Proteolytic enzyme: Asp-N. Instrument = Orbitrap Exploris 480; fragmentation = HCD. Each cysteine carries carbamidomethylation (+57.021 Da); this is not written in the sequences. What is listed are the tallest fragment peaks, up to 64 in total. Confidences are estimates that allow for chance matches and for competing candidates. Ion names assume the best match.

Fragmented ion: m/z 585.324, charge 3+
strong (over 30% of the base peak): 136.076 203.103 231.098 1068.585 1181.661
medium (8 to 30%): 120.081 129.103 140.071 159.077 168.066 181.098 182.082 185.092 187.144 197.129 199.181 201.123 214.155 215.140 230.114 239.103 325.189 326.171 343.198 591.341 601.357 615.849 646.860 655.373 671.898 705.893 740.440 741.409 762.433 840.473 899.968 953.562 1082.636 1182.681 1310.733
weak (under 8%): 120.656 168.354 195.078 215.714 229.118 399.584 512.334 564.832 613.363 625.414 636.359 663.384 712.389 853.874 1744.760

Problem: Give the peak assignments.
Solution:
y1 +Y 182.08
y5 741.41
y6 +V 840.47
y7 +L 953.56
y8 +D 1068.59
y9 +I 1181.66
y9²⁺ 591.34
y10²⁺ +Q 655.37
y11²⁺ +T 705.89
y12²⁺ +L 762.43
b2 +TE 231.10
y10-NH3²⁺ 646.86
b3-H2O 326.17
a2 203.10
int(LT-CO) 187.14
int(LT-H2O) 197.13
int(ID-CO) 201.12
int(LT) 215.14
int(ID) 229.12
int(TQ) 230.11
int(LTQ-H2O) 325.19
int(LTQ) 343.20
int(VRQK) 512.33
Imm-F 120.08
Imm-Y 136.08

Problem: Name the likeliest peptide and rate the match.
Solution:
1. TELTQIDLVRQKFY (99%)

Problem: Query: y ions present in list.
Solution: y1, y5, y6, y7, y8, y9, y10, y11 and y12.

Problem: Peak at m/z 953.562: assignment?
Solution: m/z 953.562: y7, the last 7 residues (LVRQKFY), charge 1+.